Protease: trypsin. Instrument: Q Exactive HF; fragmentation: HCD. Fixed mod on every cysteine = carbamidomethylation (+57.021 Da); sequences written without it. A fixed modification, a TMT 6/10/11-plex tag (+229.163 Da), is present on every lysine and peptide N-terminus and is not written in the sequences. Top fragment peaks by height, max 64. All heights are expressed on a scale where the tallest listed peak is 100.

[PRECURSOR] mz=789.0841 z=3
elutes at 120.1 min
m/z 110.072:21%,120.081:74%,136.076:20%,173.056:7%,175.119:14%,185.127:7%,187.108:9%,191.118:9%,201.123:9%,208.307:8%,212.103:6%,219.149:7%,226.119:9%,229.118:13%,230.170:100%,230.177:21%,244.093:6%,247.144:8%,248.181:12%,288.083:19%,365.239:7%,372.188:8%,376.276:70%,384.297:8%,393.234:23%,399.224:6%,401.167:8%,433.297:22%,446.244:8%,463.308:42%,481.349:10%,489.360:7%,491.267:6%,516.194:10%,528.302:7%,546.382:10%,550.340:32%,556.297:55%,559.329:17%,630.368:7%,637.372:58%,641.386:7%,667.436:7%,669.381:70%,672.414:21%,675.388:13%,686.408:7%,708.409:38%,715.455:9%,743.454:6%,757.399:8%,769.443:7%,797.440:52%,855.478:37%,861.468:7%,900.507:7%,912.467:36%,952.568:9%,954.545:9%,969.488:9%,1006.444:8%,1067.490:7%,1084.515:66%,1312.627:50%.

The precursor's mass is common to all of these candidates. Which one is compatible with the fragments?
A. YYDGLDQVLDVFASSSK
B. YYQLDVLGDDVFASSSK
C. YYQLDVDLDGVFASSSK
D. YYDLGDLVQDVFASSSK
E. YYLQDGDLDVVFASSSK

YYLQDGDLDVVFASSSK (E). The b and y ion matches total 10 for A, 11 for B, 11 for C, 9 for D and 15 for E.

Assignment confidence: 99%
What each peak is: 376.28 (y1); 463.31 (y2); 550.34 (y3); 637.37 (y4); 708.41 (y5); 855.48 (y6); 954.55 (y7); 393.23 (b1); 556.30 (b2); 669.38 (b3); 797.44 (b4); 912.47 (b5); 969.49 (b6); 1084.52 (b7); 1312.63 (b9); 1067.49 (b7-NH3); 365.24 (a1); 528.30 (a2); 641.39 (a3); 769.44 (a4); 173.06 (internal DG); 201.12 (internal DL-CO); 219.15 (internal VF-CO); 229.12 (internal DL); 244.09 (internal QD); 247.14 (internal VF); 288.08 (internal DGD); 401.17 (internal DGDL); 120.08 (imm. F); 136.08 (imm. Y); 230.17 (whole tag)